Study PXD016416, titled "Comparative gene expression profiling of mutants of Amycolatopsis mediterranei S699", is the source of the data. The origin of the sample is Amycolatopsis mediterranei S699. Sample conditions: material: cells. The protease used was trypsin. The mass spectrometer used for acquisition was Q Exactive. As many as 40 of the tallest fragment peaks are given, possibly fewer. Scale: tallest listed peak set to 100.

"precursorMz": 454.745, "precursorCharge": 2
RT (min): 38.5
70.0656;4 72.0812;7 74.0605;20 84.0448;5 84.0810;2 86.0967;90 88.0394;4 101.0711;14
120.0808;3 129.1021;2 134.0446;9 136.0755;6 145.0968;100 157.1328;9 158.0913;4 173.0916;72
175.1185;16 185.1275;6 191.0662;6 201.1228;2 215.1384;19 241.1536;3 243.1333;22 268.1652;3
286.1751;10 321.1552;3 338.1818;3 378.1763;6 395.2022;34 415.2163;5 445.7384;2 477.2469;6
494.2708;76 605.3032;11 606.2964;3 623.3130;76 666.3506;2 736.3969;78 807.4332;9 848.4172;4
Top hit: TALEVGYR
Conf.: almost certain
Other candidates: none
Elemental formula: C40H65N11O13
Calculated monoisotopic mass: 907.4763 Da
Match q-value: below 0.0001
Protein match: Oxidoreductase (RAM_34775, A0A9R0P331)
Protein positions: 36-43
Species: Amycolatopsis mediterranei
Residues whose order the peaks leave open: none
Peak annotations: 72.0812 imm(V) | 74.0605 a1 | 84.0448 imm(E-H2O) | 86.0967 imm(L/I) | 136.0755 imm(Y) | 145.0968 a2 | 157.1328 int. AL-CO | 158.0913 y1-NH3 | 173.0916 b2 | 175.1185 y1 | 185.1275 int. AL | 215.1384 int. LE-CO | 243.1333 int. LE | 268.1652 b3-H2O | 286.1751 b3 | 321.1552 y2-NH3 | 338.1818 y2 | 378.1763 y3-NH3 | 395.2022 y3 | 415.2163 b4 | 445.7384 prec-H2O²⁺ | 477.2469 y4-NH3 | 494.2708 y4 | 605.3032 y5-H2O | 623.3130 y5 | 736.3969 y6 | 807.4332 y7